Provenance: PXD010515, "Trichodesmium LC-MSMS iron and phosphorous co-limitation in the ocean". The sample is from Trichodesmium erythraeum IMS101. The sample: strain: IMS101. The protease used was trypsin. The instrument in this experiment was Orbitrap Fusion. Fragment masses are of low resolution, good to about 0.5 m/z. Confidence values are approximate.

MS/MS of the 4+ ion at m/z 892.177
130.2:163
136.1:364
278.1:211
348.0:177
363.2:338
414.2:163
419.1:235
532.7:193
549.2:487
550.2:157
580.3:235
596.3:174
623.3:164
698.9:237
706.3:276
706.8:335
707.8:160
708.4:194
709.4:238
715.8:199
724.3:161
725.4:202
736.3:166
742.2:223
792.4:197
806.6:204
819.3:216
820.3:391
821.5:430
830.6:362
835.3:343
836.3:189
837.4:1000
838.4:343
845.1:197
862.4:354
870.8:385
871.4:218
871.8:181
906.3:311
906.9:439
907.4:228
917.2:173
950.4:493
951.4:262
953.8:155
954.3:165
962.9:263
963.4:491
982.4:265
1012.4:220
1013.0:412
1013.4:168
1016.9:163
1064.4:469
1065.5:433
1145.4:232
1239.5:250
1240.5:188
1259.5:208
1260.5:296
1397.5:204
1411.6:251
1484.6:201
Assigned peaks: 363.2 is y3 +SEK, 549.2 is y4 +W, 835.3 is y7 +GND, 982.4 is y8 +F, 1145.4 is y9 +Y, 1259.5 is y10 +N, 698.9 is y11²⁺ +H, 870.8 is y15²⁺, 906.9 is y16²⁺ +A, 963.4 is y17²⁺ +I, 1013.0 is y18²⁺ +V, 580.3 is b5, 708.4 is b6 +Q, 837.4 is b7 +E, 419.1 is b7²⁺, 950.4 is b8 +L, 1064.4 is b9 +N, 532.7 is b9²⁺, 715.8 is b12²⁺ +YDS, 821.5 is b14²⁺ +LV, 819.3 is b7-H2O, 1411.6 is b12-H2O, 742.2 is y12²⁺ or y20³⁺, 820.3 is y14²⁺ or b7-NH3, 136.1 is Imm-Y, 550.2 is y4 M+1, 836.3 is y7 M+1, 838.4 is b7 M+1, 951.4 is b8 M+1
Best candidate: LTLHDQELNYDSLVIATGVSHNYFGNDWSEK
Conf.: 0.99
Could also be: none close
Formula: C159H233N41O53
Calculated monoisotopic mass: 3564.6797 Da
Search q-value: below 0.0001
Source protein: NADH:ubiquinone reductase (non-electrogenic) (Tery_2062, Q113M1)
Protein's organism: Trichodesmium erythraeum